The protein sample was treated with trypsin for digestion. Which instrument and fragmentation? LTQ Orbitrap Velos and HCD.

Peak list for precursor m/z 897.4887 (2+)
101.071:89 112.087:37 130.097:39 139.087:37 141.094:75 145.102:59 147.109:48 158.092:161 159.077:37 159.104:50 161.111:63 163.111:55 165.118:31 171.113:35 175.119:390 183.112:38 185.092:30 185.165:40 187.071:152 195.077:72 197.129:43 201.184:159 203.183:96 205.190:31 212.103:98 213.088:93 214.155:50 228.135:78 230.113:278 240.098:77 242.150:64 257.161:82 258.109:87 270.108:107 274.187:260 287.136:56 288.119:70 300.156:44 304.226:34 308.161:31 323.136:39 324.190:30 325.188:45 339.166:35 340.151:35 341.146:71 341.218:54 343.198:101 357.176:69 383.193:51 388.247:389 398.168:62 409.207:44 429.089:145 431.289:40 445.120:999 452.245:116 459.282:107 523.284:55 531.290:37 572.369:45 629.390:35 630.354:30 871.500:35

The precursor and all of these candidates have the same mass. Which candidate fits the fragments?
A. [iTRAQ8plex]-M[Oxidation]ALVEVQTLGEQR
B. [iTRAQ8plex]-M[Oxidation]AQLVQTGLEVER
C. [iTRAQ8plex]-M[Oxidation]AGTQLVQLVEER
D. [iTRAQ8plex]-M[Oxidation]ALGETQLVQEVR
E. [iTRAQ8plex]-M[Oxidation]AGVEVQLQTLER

Final answer: D, [iTRAQ8plex]-M[Oxidation]ALGETQLVQEVR. Matched b and y ions stand at 3 for A, 3 for B, 3 for C, 7 for D and 3 for E.

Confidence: very strong
Annotation: immonium Q at 101.07, immonium R-NH3 at 112.09, y1-NH3 at 158.09, y1 at 175.12, y2-NH3 at 257.16, y2 at 274.19, b1 at 452.25, b2-CH4SO at 459.28, b2 at 523.28, y4 at 531.29, b3-CH4SO at 572.37, b4-CH4SO at 629.39, y5 at 630.35, y7 at 871.50